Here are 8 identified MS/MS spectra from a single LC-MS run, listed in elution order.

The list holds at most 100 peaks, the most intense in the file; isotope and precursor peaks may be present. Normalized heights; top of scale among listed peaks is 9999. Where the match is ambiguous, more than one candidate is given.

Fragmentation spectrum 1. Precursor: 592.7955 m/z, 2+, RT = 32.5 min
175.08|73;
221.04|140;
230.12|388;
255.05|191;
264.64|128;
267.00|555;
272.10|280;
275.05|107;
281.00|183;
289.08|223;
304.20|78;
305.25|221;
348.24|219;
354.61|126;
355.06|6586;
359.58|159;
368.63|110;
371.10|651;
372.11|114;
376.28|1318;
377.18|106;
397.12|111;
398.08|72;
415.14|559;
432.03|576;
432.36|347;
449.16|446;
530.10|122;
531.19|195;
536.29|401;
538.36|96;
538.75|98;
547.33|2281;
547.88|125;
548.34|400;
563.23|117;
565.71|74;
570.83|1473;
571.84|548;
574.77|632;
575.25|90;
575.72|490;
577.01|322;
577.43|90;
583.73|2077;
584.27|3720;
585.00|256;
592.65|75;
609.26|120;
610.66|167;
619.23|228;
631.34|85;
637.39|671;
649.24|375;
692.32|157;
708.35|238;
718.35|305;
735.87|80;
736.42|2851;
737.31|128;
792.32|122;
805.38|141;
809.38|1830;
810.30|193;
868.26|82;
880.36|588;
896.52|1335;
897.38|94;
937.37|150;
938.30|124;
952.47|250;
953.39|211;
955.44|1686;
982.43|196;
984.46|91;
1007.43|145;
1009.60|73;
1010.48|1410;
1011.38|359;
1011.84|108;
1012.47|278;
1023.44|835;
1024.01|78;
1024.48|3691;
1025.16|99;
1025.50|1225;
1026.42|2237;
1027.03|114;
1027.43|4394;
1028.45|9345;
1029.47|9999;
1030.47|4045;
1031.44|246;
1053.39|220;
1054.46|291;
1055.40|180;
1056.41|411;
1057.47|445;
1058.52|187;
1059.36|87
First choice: [TMTpro]-AC[Carbamidomethyl]TVC[Carbamidomethyl]NR [high]
Stretches of unproven order: none
Ions assigned: 289.08 y_2, 449.16 y_3, 809.38 y_6, 376.28 b_1, 536.29 b_2, 637.39 b_3, 736.42 b_4, 896.52 b_5, 1010.48 b_6, 272.10 y_2-NH3, 718.35 b_4-H2O, 348.24 a_1, 583.73 p-H2O++, 377.18 b_1 isotope, 737.31 b_4 isotope, 810.30 y_6 isotope, 897.38 b_5 isotope, 1011.38 b_6 isotope

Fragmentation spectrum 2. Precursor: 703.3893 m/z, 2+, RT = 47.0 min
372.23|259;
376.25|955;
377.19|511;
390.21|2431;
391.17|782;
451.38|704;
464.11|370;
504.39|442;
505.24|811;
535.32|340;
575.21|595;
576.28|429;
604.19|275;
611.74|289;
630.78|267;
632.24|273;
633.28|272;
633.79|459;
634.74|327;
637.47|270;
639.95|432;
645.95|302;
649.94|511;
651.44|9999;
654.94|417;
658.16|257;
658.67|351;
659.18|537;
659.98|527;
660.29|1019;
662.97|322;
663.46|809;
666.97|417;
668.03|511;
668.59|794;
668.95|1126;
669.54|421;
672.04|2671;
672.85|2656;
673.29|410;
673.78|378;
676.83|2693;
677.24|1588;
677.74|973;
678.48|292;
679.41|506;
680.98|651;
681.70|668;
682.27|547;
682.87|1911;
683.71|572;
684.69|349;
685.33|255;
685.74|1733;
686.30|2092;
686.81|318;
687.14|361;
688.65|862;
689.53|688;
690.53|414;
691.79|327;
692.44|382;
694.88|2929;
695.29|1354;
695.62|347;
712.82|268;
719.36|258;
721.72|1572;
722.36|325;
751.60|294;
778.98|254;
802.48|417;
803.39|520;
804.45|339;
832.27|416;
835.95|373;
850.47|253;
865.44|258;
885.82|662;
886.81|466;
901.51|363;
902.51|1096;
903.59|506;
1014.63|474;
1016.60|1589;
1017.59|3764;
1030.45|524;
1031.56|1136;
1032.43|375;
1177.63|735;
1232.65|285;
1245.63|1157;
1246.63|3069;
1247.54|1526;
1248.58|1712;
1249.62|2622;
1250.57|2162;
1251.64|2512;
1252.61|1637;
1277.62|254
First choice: [TMTpro]-AQALNVDQSR [fairly high]
Stretches of unproven order: A3-L4, Q8-R10
Ions assigned: 390.21 y_3, 505.24 y_4, 902.51 y_8, 376.25 b_1, 504.39 b_2, 688.65 b_4, 802.48 b_5, 901.51 b_6, 1016.60 b_7, 372.23 y_3-H2O, 391.17 y_3 isotope, 903.59 y_8 isotope

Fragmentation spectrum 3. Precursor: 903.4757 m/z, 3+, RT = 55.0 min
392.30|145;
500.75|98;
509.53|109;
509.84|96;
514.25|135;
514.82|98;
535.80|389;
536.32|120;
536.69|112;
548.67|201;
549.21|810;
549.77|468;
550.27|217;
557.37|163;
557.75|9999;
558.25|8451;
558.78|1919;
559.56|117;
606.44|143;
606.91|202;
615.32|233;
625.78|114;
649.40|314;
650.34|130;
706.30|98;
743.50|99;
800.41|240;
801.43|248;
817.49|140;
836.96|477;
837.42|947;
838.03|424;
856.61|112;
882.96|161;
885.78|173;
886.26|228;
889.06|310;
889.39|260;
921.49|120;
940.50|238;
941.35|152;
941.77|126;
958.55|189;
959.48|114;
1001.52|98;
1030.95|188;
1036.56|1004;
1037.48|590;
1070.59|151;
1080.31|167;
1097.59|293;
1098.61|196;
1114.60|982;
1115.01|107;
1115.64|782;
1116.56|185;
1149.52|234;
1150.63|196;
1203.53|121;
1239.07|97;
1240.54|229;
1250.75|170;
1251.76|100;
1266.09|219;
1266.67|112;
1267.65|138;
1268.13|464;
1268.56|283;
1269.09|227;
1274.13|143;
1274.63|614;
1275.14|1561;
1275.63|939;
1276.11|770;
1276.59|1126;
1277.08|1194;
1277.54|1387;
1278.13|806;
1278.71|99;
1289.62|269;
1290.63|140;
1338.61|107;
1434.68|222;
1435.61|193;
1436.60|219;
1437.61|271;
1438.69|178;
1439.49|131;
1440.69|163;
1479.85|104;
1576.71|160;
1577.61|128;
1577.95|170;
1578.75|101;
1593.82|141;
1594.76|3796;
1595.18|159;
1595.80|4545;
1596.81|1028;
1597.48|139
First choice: [TMTpro]-SGTVGSQDITSAADPTVGQTVTRR [high]
Stretches of unproven order: S1-V4, G5-D8, T10-D14, P15-R24
Ions assigned: 1114.60 y_10, 557.75 y_10++, 836.96 y_16++, 649.40 b_4, 1036.56 b_8, 1149.52 b_9, 1594.76 b_14, 800.41 y_7-NH3, 1097.59 y_10-NH3, 650.34 b_4 isotope, 1037.48 b_8 isotope, 1098.61 y_10-NH3 isotope, 1150.63 b_9 isotope

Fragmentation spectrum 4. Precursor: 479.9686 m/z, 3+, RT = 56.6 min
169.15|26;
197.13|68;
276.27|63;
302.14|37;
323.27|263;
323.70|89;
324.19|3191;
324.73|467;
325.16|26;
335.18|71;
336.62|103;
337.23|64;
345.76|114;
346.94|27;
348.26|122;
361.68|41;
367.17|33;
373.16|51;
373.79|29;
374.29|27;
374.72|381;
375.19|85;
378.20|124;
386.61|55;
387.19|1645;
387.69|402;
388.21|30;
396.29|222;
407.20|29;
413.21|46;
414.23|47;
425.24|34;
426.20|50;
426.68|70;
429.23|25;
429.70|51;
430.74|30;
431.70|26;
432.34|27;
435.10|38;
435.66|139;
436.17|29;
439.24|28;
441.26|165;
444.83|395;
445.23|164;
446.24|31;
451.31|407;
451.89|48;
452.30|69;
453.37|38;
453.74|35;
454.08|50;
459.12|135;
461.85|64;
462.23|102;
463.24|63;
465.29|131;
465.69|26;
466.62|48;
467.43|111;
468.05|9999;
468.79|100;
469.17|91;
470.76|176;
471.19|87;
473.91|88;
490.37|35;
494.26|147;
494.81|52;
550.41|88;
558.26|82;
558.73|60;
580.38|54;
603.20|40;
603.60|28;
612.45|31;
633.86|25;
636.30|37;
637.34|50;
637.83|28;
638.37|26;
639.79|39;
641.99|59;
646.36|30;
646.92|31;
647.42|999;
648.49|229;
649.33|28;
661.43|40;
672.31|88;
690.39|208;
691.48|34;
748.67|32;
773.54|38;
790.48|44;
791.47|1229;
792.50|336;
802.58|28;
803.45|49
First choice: [TMTpro]-ANISTPVK[TMTpro] [fairly high]
Stretches of unproven order: A1-S4
Ions assigned: 451.31 y_1, 647.42 y_3, 324.19 y_3++, 374.72 y_4++, 690.39 b_4, 791.47 b_5, 396.29 b_5++, 444.83 b_6++, 387.19 b_5-H2O++, 648.49 y_3 isotope, 691.48 b_4 isotope, 792.50 b_5 isotope

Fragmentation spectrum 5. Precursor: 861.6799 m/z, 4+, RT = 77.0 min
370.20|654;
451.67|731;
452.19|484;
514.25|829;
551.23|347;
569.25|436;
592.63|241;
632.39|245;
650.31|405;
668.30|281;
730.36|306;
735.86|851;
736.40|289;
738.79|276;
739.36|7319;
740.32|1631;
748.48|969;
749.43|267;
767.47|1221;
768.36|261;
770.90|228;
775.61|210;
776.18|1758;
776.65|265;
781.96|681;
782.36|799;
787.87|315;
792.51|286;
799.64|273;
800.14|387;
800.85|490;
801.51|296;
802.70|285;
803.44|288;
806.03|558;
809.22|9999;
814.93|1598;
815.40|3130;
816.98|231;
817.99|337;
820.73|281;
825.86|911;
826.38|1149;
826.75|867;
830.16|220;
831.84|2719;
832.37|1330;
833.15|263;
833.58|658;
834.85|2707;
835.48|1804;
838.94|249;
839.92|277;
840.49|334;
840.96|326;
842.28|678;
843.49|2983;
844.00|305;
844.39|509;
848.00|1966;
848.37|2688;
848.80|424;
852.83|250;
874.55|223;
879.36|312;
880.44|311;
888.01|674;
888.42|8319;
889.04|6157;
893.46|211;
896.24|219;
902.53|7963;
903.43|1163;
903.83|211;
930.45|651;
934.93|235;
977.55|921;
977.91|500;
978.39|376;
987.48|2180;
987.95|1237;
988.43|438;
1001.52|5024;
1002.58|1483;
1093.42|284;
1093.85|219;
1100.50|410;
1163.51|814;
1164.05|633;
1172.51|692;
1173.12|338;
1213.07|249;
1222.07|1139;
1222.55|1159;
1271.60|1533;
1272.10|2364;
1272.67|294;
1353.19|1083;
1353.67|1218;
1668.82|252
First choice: [TMTpro]-HRDDAIEDYGWIPTPDGTVVYPQPNGAR [fairly high]
Stretches of unproven order: H1-W11, P13-T14, P15-G17, P22-Q23, P24-R28
Ions assigned: 514.25 y_5, 739.36 y_7, 902.53 y_8, 1001.52 y_9, 1100.50 y_10, 735.86 y_14++, 1668.82 y_16, 834.85 y_16++, 831.84 b_11++, 888.42 b_12++, 987.48 b_14++, 748.48 b_17+++, 1222.55 b_19++, 815.40 b_19+++, 1272.10 b_20++, 848.37 b_20+++, 1353.19 b_21++, 977.55 b_23+++, 825.86 y_16-H2O++, 1163.51 b_18-H2O++, 740.32 y_7 isotope, 903.43 y_8 isotope, 1002.58 y_9 isotope

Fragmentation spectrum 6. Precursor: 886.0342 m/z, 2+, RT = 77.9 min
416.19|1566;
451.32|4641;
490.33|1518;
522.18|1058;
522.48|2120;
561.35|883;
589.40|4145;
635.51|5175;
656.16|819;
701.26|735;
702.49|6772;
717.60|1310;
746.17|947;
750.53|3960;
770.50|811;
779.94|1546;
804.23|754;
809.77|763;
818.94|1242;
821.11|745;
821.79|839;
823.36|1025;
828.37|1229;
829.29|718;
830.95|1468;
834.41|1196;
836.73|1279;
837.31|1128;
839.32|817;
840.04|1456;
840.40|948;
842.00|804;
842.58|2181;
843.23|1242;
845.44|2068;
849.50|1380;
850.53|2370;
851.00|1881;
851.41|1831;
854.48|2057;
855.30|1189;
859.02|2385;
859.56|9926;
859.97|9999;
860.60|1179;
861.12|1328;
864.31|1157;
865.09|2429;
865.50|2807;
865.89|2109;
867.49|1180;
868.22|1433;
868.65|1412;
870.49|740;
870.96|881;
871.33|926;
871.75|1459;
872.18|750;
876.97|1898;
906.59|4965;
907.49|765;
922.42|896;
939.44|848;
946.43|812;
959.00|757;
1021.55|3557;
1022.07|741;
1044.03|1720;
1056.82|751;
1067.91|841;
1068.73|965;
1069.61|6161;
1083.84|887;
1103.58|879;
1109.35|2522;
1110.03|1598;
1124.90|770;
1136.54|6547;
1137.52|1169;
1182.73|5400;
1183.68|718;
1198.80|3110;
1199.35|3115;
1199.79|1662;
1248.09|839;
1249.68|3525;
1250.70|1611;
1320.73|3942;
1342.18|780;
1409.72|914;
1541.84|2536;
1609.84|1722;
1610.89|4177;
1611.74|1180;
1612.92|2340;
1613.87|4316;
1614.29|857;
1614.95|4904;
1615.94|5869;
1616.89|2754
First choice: [TMTpro]-GQVLYGVDLAK[TMTpro] [high]
Stretches of unproven order: none
Ions assigned: 451.32 y_1, 522.48 y_2, 635.51 y_3, 750.53 y_4, 849.50 y_5, 906.59 y_6, 1069.61 y_7, 1182.73 y_8, 1409.72 y_10, 490.33 b_2, 589.40 b_3, 702.49 b_4, 865.50 b_5, 922.42 b_6, 1021.55 b_7, 1136.54 b_8, 1249.68 b_9, 1320.73 b_10, 561.35 a_3, 876.97 p-H2O++, 907.49 y_6 isotope, 1137.52 b_8 isotope, 1183.68 y_8 isotope, 1250.70 b_9 isotope

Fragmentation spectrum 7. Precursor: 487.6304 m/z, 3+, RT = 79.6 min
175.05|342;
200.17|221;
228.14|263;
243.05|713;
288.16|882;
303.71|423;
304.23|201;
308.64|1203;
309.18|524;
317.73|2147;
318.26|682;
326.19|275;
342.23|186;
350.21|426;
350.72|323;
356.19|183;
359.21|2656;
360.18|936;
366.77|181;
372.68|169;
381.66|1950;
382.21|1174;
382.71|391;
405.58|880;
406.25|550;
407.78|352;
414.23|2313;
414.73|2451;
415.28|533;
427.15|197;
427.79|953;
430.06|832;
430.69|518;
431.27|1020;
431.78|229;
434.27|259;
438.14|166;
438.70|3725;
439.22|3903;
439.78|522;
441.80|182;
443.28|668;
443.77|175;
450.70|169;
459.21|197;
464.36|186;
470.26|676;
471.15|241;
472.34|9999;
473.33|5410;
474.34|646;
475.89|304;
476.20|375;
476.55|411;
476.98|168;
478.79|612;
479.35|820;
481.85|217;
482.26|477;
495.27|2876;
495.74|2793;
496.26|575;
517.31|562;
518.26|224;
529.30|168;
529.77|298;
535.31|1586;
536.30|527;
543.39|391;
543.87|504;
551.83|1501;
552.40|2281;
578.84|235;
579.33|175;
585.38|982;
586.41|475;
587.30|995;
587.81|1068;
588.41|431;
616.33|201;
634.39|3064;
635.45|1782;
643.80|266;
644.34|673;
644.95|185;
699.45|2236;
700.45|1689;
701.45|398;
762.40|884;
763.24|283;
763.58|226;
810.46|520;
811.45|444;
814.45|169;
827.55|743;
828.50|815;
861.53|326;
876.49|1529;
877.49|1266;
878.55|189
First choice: [TMTpro]-ETVQNILALR [high]
Stretches of unproven order: none
Ions assigned: 175.05 y_1, 288.16 y_2, 359.21 y_3, 472.34 y_4, 585.38 y_5, 699.45 y_6, 350.21 y_6++, 827.55 y_7, 414.73 y_7++, 434.27 b_1, 535.31 b_2, 634.39 b_3, 762.40 b_4, 876.49 b_5, 439.22 b_5++, 495.27 b_6++, 551.83 b_7++, 587.81 b_8++, 517.31 b_2-H2O, 616.33 b_3-H2O, 406.25 a_1, 360.18 y_3 isotope, 518.26 b_2-H2O isotope, 536.30 b_2 isotope, 586.41 y_5 isotope, 763.24 b_4 isotope

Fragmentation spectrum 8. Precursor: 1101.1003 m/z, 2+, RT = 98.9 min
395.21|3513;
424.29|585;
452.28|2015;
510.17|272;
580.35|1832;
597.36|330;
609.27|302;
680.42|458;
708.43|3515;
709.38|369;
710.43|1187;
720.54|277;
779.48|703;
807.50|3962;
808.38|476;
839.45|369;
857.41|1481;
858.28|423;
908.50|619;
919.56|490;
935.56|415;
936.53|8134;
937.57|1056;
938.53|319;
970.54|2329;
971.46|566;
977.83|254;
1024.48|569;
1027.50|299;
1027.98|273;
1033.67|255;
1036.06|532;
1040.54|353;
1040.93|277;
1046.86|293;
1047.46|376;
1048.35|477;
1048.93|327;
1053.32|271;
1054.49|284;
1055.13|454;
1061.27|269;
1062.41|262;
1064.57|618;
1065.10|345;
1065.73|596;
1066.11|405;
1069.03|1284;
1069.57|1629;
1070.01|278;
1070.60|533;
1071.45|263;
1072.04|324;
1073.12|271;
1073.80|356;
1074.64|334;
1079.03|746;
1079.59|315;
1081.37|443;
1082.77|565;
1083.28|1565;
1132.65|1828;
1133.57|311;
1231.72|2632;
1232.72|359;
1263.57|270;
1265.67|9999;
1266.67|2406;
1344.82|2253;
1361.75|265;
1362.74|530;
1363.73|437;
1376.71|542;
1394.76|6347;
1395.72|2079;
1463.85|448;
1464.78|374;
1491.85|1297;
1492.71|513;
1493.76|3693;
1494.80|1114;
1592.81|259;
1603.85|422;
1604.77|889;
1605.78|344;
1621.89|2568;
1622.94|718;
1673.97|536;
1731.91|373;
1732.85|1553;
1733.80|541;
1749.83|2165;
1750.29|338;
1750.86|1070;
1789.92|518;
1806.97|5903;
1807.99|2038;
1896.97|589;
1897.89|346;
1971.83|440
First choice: [TMTpro]-FQQVEPVVLFTVDGYR [high]
Stretches of unproven order: G14-R16
Ions assigned: 395.21 y_3, 510.17 y_4, 609.27 y_5, 710.43 y_6, 857.41 y_7, 970.54 y_8, 1069.57 y_9, 1265.67 y_11, 1394.76 y_12, 1493.76 y_13, 1621.89 y_14, 1749.83 y_15, 452.28 b_1, 580.35 b_2, 708.43 b_3, 807.50 b_4, 936.53 b_5, 1033.67 b_6, 1132.65 b_7, 1231.72 b_8, 1344.82 b_9, 1491.85 b_10, 1592.81 b_11, 1806.97 b_13, 839.45 y_7-H2O, 1376.71 y_12-H2O, 1603.85 y_14-H2O, 1604.77 y_14-NH3, 1731.91 y_15-H2O, 1732.85 y_15-NH3, 919.56 b_5-NH3, 1673.97 b_12-H2O, 1789.92 b_13-NH3, 424.29 a_1, 680.42 a_3, 779.48 a_4, 908.50 a_5, 1463.85 a_10, 709.38 b_3 isotope, 808.38 b_4 isotope, 858.28 y_7 isotope, 937.57 b_5 isotope, 971.46 y_8 isotope, 1133.57 b_7 isotope, 1232.72 b_8 isotope, 1266.67 y_11 isotope, 1395.72 y_12 isotope, 1492.71 b_10 isotope, 1494.80 y_13 isotope, 1605.78 y_14-NH3 isotope, 1622.94 y_14 isotope, 1733.80 y_15-NH3 isotope, 1807.99 b_13 isotope

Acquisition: Taxonomy: Streptomyces formicae. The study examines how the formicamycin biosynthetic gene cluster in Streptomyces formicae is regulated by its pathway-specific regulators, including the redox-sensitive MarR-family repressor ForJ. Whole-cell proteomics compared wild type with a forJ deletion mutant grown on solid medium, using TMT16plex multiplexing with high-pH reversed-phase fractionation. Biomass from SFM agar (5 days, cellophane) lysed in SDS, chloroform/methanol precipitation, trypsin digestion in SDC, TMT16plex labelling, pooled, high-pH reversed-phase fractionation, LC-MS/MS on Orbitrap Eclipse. Sample details: material: whole-cell biomass; medium: SFM agar; time: 5 days growth. The peptides result from digestion with trypsin. MS2 spectra: CID, acquired on Orbitrap Eclipse. Fragment masses are of low resolution, good to about 0.5 m/z.